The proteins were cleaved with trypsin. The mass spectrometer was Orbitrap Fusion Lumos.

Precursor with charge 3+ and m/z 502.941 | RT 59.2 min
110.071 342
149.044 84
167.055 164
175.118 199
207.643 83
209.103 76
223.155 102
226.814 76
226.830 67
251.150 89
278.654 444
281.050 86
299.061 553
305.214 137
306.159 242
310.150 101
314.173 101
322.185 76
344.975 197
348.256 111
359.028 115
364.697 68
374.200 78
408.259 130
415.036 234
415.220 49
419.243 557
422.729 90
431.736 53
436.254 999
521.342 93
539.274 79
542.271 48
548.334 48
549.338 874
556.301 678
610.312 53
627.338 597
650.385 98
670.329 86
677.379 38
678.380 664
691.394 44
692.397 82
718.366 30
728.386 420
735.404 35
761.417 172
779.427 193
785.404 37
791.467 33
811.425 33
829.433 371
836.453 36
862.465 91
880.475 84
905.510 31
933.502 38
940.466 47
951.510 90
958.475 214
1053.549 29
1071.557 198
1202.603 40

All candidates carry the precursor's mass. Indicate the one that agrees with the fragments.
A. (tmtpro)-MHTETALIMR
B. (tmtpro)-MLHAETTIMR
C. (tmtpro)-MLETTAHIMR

Option: C; peptide: (tmtpro)-MLETTAHIMR. The matched b and y ions number 5 for A, 7 for B and 19 for C.

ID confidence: high
Explained peaks: imm. H 110.071, y1 175.118, internal AH 209.103, internal HI-CO 223.155, internal HI 251.150, y4++ 278.654, tag ion 305.214, y2 306.159, internal TAH 310.150, y5++ 314.173, internal AHI 322.185, y6++ 364.697, a1 408.259, y7++ 415.220, y3 419.243, b1 436.254, a2 521.342, y4-NH3 539.274, b2 549.338, y4 556.301, y5-NH3 610.312, y5 627.338, a3 650.385, b3 678.380, y6 728.386, b4-H2O 761.417, b4 779.427, y7-H2O 811.425, y7 829.433, b5-H2O 862.465, b5 880.475, b6-H2O 933.502, y8-H2O 940.466, b6 951.510, y8 958.475, y9-H2O 1053.549, y9 1071.557